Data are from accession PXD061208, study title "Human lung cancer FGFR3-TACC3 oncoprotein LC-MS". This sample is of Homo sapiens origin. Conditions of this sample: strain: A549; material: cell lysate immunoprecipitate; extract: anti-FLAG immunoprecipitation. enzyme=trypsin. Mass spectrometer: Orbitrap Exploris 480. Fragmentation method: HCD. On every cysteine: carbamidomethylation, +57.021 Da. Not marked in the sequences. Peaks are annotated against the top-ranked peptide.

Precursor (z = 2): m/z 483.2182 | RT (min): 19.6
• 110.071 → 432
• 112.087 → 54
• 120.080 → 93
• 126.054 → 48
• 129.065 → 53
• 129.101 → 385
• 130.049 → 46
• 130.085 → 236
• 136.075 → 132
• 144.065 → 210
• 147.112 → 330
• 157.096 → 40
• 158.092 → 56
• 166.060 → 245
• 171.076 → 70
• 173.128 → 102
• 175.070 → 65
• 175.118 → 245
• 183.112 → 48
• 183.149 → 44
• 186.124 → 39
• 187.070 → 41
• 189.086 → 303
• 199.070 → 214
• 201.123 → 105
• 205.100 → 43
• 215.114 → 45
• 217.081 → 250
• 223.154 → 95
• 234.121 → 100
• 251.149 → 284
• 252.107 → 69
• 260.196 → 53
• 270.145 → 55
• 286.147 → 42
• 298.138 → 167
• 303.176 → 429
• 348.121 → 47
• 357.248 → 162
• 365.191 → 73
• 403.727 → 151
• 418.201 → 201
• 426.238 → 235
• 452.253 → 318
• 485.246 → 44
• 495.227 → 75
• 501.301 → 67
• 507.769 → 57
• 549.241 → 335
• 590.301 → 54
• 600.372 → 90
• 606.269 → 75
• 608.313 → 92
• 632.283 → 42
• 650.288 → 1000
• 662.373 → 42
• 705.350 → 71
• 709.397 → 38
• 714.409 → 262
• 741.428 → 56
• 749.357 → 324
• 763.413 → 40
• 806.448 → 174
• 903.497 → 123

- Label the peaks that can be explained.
  y1 at 175.118; y3 at 303.176; y4 at 418.201; y5 at 549.241; y6 at 650.288; y7 at 749.357; b2 at 217.081; y1-NH3 at 158.092; y2-NH3 at 215.114; y3-NH3 at 286.147; y6-H2O at 632.283; b2-H2O at 199.070; b3-H2O at 298.138; a2 at 189.086; internal TMD at 348.121; Imm-R-NH3 at 112.087

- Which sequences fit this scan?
  DTVTMDAGR [0.99]
Probably co-isolated: IHNVGSPLK (2+, m/z 482.78): y1 at 147.112; b2 at 251.149; y2 at 260.196; y3 at 357.248; b3 at 365.191; y5 at 501.301; y6 at 600.372; b6 at 608.313; y7 at 714.409